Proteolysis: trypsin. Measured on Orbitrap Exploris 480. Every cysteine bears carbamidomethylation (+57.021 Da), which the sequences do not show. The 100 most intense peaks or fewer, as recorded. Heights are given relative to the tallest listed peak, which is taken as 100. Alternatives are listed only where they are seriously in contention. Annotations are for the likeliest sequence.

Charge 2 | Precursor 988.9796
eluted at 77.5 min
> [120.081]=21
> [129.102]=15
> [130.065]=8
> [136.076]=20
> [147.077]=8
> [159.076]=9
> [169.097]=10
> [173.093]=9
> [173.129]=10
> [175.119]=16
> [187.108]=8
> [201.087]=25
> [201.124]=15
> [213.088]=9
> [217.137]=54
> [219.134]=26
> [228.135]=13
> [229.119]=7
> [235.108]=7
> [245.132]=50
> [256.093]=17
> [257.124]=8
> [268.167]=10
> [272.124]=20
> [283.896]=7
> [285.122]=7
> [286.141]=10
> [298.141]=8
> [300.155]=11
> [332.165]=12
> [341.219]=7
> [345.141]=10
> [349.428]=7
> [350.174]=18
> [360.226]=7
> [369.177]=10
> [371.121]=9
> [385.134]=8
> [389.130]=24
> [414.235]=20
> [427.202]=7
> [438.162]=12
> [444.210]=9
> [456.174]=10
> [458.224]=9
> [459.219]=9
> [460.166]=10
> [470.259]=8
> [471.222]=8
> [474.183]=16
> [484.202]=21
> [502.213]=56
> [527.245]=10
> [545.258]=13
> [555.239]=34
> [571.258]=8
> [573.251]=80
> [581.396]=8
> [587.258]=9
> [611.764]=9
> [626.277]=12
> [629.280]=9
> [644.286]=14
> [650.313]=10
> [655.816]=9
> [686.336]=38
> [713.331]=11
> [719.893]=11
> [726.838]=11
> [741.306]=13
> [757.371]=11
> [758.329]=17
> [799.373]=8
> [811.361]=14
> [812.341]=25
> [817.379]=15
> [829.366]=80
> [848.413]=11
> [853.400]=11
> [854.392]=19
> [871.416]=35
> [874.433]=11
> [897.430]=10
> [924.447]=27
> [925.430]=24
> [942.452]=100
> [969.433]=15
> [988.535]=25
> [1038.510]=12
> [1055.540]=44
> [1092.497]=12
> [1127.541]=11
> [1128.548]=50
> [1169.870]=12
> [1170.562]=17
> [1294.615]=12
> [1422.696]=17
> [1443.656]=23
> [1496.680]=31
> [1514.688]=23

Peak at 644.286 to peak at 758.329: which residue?
Measured gap 114.043 versus residue mass 114.043: a match to asparagine (N).

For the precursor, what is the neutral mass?
The value is 1975.945 Da, the product of (m/z − 1.00728) and 2.

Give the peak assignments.
| m/z | ion |
|---|---|
| 942.452 | b10 |
| 829.366 | b9 |
| 573.251 | b6 |
| 217.137 | int. IM-28 |
| 245.132 | int. IM |
| 1055.540 | b11 |
| 555.239 | b6-18 |
| 1496.680 | b16-18 |
| 924.447 | b10-18 |
| 219.134 | y2 |
| 201.087 | b2 |
| 812.341 | b9-17 |
| 925.430 | b10-17 |
| 389.130 | int. DGTD |
| 1514.688 | b16 |
| 1443.656 | b15 |
| 272.124 | b3 |
| 350.174 | y3 |
| 1170.562 | b12 |
| 758.329 | b8 |
| 474.183 | b5 |
| 201.124 | y2-18 |
| 644.286 | b7 |
| 811.361 | b9-18 |
| 741.306 | b8-17 |
| 545.258 | a6 |
| 332.165 | y3-18 |
| 626.277 | b7-18 |
| 1038.510 | b11-17 |
| 300.155 | int. DAI |
| 286.141 | int. DVA |
| 345.141 | int. GTDA |
| 456.174 | b5-18 |
| 173.093 | a2 |
| 159.076 | int. AS |
| 257.124 | int. ANA |
| 229.119 | int. LD |

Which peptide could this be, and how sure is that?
{"AEASDVANAILDGTDAIMLS": 0.99}

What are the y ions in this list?
y2 and y3.

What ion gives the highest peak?
The ion b10 gives the peak at m/z 942.452; it corresponds to the first 10 residues (AEASDVANAI), charge 1+.